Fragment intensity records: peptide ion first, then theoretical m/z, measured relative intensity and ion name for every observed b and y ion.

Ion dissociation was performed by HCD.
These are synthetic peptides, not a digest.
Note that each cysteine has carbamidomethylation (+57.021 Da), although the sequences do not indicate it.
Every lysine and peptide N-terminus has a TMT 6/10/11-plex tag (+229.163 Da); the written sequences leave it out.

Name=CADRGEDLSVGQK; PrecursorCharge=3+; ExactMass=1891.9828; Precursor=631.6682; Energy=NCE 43
366.69 [9] [b4^2+]
376.28 [90] [y1]
390.20 [22] [b1]
459.72 [16] [b6^2+]
461.24 [17] [b2]
504.33 [15] [y2]
517.23 [100] [b7^2+]
561.36 [84] [y3]
573.77 [11] [b8^2+]
576.26 [40] [b3]
617.29 [20] [b9^2+]
659.37 [12] [y10^2+]
660.42 [19] [y4]
666.82 [6] [b10^2+]
695.34 [8] [b11^2+]
747.46 [23] [y5]
759.36 [8] [b12^2+]
1033.46 [17] [b7]
1389.66 [5] [b11]

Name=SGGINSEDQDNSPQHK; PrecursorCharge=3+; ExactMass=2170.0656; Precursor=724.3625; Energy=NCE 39
257.17 [39] [y2^2+]
317.20 [11] [b1]
321.20 [7] [y3^2+]
369.73 [57] [y4^2+]
374.22 [7] [b2]
376.28 [91] [y1]
413.24 [21] [y5^2+]
431.25 [25] [b3]
470.26 [11] [y6^2+]
513.33 [100] [y2]
527.78 [4] [y7^2+]
544.33 [50] [b4]
591.81 [4] [y8^2+]
641.39 [16] [y3]
649.32 [5] [y9^2+]
658.37 [53] [b5]
738.45 [74] [y4]
745.40 [24] [b6]
825.48 [12] [y5]
874.45 [32] [b7]
939.52 [7] [y6]
989.47 [43] [b8]
1054.55 [5] [y7]
1117.53 [7] [b9]
1232.56 [14] [b10]
1346.60 [6] [b11]
1433.63 [3] [b12]

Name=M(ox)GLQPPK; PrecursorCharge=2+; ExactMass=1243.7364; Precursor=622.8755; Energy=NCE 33
376.28 [30] [y1]
377.21 [11] [b1]
434.23 [4] [b2]
473.33 [17] [y2]
547.31 [16] [b3]
570.38 [100] [y3]
675.37 [42] [b4]
698.44 [10] [y4]
772.42 [2] [b5]
811.52 [2] [y5]
868.55 [12] [y6]

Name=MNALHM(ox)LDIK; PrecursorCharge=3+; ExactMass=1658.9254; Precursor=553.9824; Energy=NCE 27
376.28 [33] [y1]
398.72 [91] [b5^2+]
432.76 [12] [y5^2+]
472.24 [100] [b6^2+]
475.25 [2] [b2]
489.36 [38] [y2]
501.29 [33] [y6^2+]
528.78 [35] [b7^2+]
546.29 [15] [b3]
557.83 [1] [y7^2+]
586.29 [45] [b8^2+]
604.39 [55] [y3]
642.84 [8] [b9^2+]
659.37 [60] [b4]
717.47 [50] [y4]
796.43 [14] [b5]
864.51 [18] [y5]

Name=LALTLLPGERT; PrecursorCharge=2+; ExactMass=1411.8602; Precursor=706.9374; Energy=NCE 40
120.07 [2] [y1]
276.17 [33] [y2]
343.25 [98] [b1]
405.21 [3] [y3]
414.29 [91] [b2]
462.23 [4] [y4]
527.38 [53] [b3]
559.28 [48] [y5]
628.42 [100] [b4]
647.41 [10] [b10^2+]
672.37 [14] [y6]
741.51 [72] [b5]
785.45 [26] [y7]
854.59 [34] [b6]
886.50 [22] [y8]
999.58 [19] [y9]
1070.62 [43] [y10]

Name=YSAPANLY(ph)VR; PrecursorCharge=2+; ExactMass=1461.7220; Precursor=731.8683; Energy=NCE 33
175.12 [79] [y1]
274.19 [9] [y2]
393.23 [78] [b1]
456.72 [3] [y7^2+]
480.27 [54] [b2]
517.22 [13] [y3]
551.30 [100] [b3]
630.30 [10] [y4]
648.36 [4] [b4]
719.39 [23] [b5]
744.34 [14] [y5]
815.38 [10] [y6]
833.44 [39] [b6]
912.43 [84] [y7]
946.52 [20] [b7]
983.47 [19] [y8]
1070.50 [50] [y9]
1189.55 [13] [b8]
1288.62 [20] [b9]

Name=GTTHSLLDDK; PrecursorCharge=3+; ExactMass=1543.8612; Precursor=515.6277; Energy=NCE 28
313.68 [38] [b4^2+]
357.19 [100] [b5^2+]
360.21 [3] [y4^2+]
376.28 [27] [y1]
388.24 [2] [b2]
413.73 [55] [b6^2+]
460.27 [3] [y6^2+]
470.28 [27] [b7^2+]
489.29 [14] [b3]
491.30 [38] [y2]
527.79 [27] [b8^2+]
528.80 [3] [y7^2+]
585.30 [11] [b9^2+]
606.33 [84] [y3]
626.35 [14] [b4]
713.38 [4] [b5]
719.41 [61] [y4]
832.50 [18] [y5]
919.53 [11] [y6]

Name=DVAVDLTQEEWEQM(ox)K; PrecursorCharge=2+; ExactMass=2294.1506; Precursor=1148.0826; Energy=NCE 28
345.20 [40] [b1]
376.28 [25] [y1]
444.27 [34] [b2]
515.30 [53] [b3]
523.31 [8] [y2]
614.37 [43] [b4]
651.37 [13] [y3]
729.40 [100] [b5]
780.41 [9] [y4]
842.48 [31] [b6]
943.53 [21] [b7]
966.49 [12] [y5]
1071.59 [13] [b8]
1095.53 [8] [y6]
1200.63 [17] [b9]
1224.58 [8] [y7]
1329.67 [25] [b10]
1352.64 [7] [y8]
1453.68 [11] [y9]
1515.75 [8] [b11]
1566.77 [14] [y10]
1644.80 [11] [b12]
1681.79 [10] [y11]
1772.85 [6] [b13]
1780.86 [4] [y12]
1851.90 [4] [y13]
1919.89 [1] [b14]
1950.97 [2] [y14]

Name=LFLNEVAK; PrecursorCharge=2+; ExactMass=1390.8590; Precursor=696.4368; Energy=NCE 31
343.25 [100] [b1]
376.28 [43] [y1]
447.31 [59] [y2]
490.32 [72] [b2]
546.38 [45] [y3]
603.41 [51] [b3]
675.42 [31] [y4]
717.45 [24] [b4]
789.47 [56] [y5]
846.49 [40] [b5]
902.55 [41] [y6]
945.56 [27] [b6]
1016.60 [21] [b7]
1049.62 [67] [y7]

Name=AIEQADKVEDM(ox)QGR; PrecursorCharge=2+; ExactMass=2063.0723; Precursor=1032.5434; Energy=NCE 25
175.12 [8] [y1]
301.21 [14] [b1]
414.29 [12] [b2]
507.23 [92] [y4]
543.33 [15] [b3]
604.32 [20] [y8^2+]
622.26 [17] [y5]
671.39 [11] [b4]
742.43 [9] [b5]
751.30 [7] [y6]
761.38 [11] [y11^2+]
857.46 [100] [b6]
882.44 [8] [y13^2+]
1207.63 [68] [y8]
1214.71 [7] [b7]
1313.78 [6] [b8]
1322.66 [5] [y9]
1442.83 [17] [b9]
1557.85 [50] [b10]